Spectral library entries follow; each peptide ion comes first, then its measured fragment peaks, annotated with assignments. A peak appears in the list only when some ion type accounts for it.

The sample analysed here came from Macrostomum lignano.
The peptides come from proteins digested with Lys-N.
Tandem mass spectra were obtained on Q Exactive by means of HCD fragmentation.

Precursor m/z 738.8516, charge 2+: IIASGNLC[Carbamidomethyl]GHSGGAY
110.072/71 (imm(H)),131.082/19 (int. AS-28),136.076/112 (imm(Y)),157.134/35 (int. IA-28),159.077/50 (int. AS)
182.082/106 (y1),185.129/38 (int. IA),195.088/27 (int. GH),199.181/999 (a2),225.099/19 (int. HS)
227.176/523 (b2),253.119/32 (y2),259.104/23 (int. SGN),272.161/17 (int. IAS),273.120/28 (int. SGGA)
282.120/19 (int. GHS),298.213/85 (b3),330.142/27 (int. ASGN),355.118/34 (int. C[Carbamidomethyl]GH),372.189/21 (int. SGNL)
442.151/21 (int. C[Carbamidomethyl]GHS),591.253/111 (y6),648.275/133 (y7),790.296/25 (y8-18),808.305/149 (y8)
921.389/58 (y9),1035.433/36 (y10),1092.453/81 (y11),1161.475/26 (y12-18),1179.486/129 (y12)
1232.513/52 (y13-18),1250.524/228 (y13)
Reliability: firm, 99%

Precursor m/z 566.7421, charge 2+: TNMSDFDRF
104.053/167 (imm(M)),120.081/736 (imm(F)),166.087/178 (y1),188.103/131 (a2),198.088/90 (b2-18)
199.072/163 (b2-17),216.098/999 (b2),235.108/47 (int. DF-28),263.103/65 (int. DF),305.161/57 (y2-17)
322.188/359 (y2),330.112/87 (b3-17),347.139/41 (b3),417.144/39 (b4-17),437.215/186 (y3)
584.284/527 (y4),699.311/388 (y5),768.331/41 (y6-18),786.343/688 (y6),917.384/511 (y7)
1014.398/51 (y8-17),1031.428/40 (y8)
Reliability: firm, 99%